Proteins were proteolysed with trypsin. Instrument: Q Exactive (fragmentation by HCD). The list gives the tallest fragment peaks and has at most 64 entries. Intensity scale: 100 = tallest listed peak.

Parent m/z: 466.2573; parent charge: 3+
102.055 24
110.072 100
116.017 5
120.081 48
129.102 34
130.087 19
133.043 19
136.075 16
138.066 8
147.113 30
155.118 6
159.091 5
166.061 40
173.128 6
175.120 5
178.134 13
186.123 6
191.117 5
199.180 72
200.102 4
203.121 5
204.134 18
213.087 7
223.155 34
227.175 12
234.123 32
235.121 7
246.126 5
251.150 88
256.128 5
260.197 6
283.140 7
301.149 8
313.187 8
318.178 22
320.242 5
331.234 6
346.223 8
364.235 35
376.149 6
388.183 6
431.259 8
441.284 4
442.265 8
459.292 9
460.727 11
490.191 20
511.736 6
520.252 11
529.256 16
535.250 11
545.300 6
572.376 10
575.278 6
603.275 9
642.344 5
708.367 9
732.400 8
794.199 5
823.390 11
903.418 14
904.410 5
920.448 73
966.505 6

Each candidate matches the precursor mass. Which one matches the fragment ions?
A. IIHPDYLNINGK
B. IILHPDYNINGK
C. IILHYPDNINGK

Best fit: B

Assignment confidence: 99%
Marked peaks: 147.113 [y1] | 204.134 [y2] | 318.178 [y3] | 431.259 [y4] | 545.300 [y5] | 708.367 [y6] | 823.390 [y7] | 920.448 [y8] | 460.727 [y8++] | 529.256 [y9++] | 642.344 [y11++] | 227.175 [b2] | 966.505 [b8] | 129.102 [y1-H2O] | 130.087 [y1-NH3] | 186.123 [y2-H2O] | 301.149 [y3-NH3] | 903.418 [y8-NH3] | 520.252 [y9-H2O++] | 199.180 [a2] | 213.087 [int(PD)] | 223.155 [int(LH-CO)] | 235.121 [int(HP)] | 251.150 [int(LH)] | 364.235 [int(ILH)] | 376.149 [int(PDY)] | 490.191 [int(PDYN)] | 603.275 [int(PDYNI)] | 110.072 [imm(H)] | 136.075 [imm(Y)]
Further peaks fit a co-eluting peptide: KDGSFEC[Carbamidomethyl]IQAIK/3 at m/z 465.90, with 260.197 [y2] | 331.234 [y3] | 388.183 [b4] | 459.292 [y4] | 535.250 [b5] | 572.376 [y5]